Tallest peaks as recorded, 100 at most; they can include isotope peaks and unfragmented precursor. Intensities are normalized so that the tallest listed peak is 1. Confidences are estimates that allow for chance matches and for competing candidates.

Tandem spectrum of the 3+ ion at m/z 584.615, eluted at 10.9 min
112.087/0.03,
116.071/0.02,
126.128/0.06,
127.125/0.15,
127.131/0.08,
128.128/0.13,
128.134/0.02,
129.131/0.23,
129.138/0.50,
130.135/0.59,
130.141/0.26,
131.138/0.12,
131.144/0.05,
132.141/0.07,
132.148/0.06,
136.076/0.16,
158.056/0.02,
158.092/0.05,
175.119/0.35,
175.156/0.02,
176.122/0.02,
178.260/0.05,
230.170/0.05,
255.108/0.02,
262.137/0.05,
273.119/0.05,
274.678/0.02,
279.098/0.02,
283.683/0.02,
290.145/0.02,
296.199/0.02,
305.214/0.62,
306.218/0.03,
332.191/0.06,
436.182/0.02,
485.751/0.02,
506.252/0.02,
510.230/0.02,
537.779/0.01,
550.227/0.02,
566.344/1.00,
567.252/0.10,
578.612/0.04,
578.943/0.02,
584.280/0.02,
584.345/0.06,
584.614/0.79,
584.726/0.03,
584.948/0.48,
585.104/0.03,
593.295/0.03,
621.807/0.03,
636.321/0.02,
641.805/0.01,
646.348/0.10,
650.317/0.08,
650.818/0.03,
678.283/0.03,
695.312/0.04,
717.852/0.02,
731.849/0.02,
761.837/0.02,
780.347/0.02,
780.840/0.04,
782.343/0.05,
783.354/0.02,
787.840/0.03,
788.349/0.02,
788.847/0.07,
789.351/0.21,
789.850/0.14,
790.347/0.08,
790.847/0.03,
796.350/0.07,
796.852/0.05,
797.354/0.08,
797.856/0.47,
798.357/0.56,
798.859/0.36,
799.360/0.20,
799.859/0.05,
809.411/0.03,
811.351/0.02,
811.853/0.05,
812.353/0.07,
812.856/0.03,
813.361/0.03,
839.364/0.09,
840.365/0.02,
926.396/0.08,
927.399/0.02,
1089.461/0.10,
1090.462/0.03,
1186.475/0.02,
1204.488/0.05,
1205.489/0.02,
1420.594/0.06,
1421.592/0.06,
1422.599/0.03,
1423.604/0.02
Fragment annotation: [(112.087, "imm. R-NH3"), (126.128, "tag reporter"), (127.125, "tag reporter"), (127.131, "tag reporter"), (128.128, "tag reporter"), (128.134, "tag reporter"), (129.131, "tag reporter"), (129.138, "tag reporter"), (130.135, "tag reporter"), (130.141, "tag reporter"), (131.138, "tag reporter"), (131.144, "tag reporter"), (132.141, "tag reporter"), (132.148, "tag reporter"), (136.076, "imm. Y"), (158.092, "y1-NH3"), (175.119, "y1"), (176.122, "y1 M+1"), (273.119, "y2-NH3"), (274.678, "b2++"), (290.145, "y2"), (305.214, "intact tag"), (306.218, "intact tag M+1"), (332.191, "b3++"), (436.182, "y3-NH3"), (485.751, "b6++"), (510.230, "y4"), (550.227, "y5-NH3"), (567.252, "y5"), (578.612, "p-H2O+++"), (578.943, "p-H2O+++ M+1"), (584.614, "p+++"), (584.948, "p+++ M+1"), (593.295, "b8++"), (621.807, "b9++"), (641.805, "b10-NH3++"), (646.348, "b3-NH3"), (650.317, "b10++"), (650.818, "b10++ M+1"), (678.283, "y6-NH3"), (695.312, "y6"), (731.849, "b11++"), (782.343, "y7"), (809.411, "b4-NH3"), (839.364, "y8"), (840.365, "y8 M+1"), (926.396, "y9"), (927.399, "y9 M+1"), (1089.461, "y10"), (1090.462, "y10 M+1"), (1186.475, "y11-H2O"), (1204.488, "y11"), (1205.489, "y11 M+1")]
Rank 1: (+304.21)-SRDYSGSQGGYDR (0.99)
Modified residues: a TMTpro tag on the N-terminus; Monoisotopic mass: 1750.8195 Da; Backbone bonds with an ion: 11 of 12; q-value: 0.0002; Protein match: RNA-binding protein 3 (Rbm3, O89086); Organism: Mus musculus; Neutral mass: 1750.823 Da; Residues whose order the peaks leave open: S1-R2

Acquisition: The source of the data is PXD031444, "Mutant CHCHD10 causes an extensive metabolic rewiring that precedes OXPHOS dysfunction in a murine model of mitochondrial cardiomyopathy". The sample was sourced from Mus musculus. Conditions of this sample: material: heart. Digestion of the proteins employed trypsin. The peptide ions were fragmented by HCD; the mass spectrometer was Orbitrap Fusion Lumos.